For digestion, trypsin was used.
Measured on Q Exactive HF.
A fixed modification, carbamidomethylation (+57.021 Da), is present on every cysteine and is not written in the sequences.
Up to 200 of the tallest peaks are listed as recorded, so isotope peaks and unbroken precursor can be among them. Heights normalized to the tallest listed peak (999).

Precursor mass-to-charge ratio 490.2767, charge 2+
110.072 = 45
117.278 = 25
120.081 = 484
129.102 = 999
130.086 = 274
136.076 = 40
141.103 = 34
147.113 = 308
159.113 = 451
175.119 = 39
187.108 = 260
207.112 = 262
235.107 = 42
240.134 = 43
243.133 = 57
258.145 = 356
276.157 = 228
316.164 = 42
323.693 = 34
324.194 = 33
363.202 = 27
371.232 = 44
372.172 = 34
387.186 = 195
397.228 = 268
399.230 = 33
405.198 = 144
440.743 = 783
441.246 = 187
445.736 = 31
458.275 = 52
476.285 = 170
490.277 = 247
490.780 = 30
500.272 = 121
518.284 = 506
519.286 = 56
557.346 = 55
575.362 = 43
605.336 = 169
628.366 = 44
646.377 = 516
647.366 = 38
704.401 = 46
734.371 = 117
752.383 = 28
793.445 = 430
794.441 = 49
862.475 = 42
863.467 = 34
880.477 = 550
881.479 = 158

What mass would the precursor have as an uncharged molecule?
The value is 978.539 Da, the product of (m/z − 1.00728) and 2.

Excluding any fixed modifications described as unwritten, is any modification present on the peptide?
Negative.

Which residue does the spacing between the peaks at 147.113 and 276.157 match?
Between the peaks lies a gap of 129.044, matching glutamate (E), for which the residue mass is 129.043.

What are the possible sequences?
VSFKLEEK
ID confidence: firm, 99%
Could also be: none

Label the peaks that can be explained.
120.081 immonium F
129.102 y1-H2O
130.086 y1-NH3
147.113 y1
159.113 a2
187.108 b2
207.112 int. SF-CO
235.107 int. SF
243.133 int. LE
258.145 y2-H2O
276.157 y2
316.164 b3-H2O
323.693 y5²⁺
363.202 int. SFK
371.232 int. KLE
387.186 y3-H2O
397.228 y6²⁺
405.198 y3
440.743 y7²⁺
441.246 y7²⁺+i
476.285 int. SFKL
490.277 p²⁺
490.780 p²⁺+i
500.272 y4-H2O
518.284 y4
519.286 y4+i
557.346 b5-H2O
575.362 b5
628.366 y5-H2O
646.377 y5
704.401 b6
793.445 y6
794.441 y6+i
862.475 y7-H2O
880.477 y7
881.479 y7+i

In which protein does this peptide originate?
SPRY domain-containing protein 4 (SPRYD4, Q8WW59), residues 30 to 37.

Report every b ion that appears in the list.
b2, b5 and b6.

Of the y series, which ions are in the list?
y1, y2, y3, y4, y5, y6 and y7.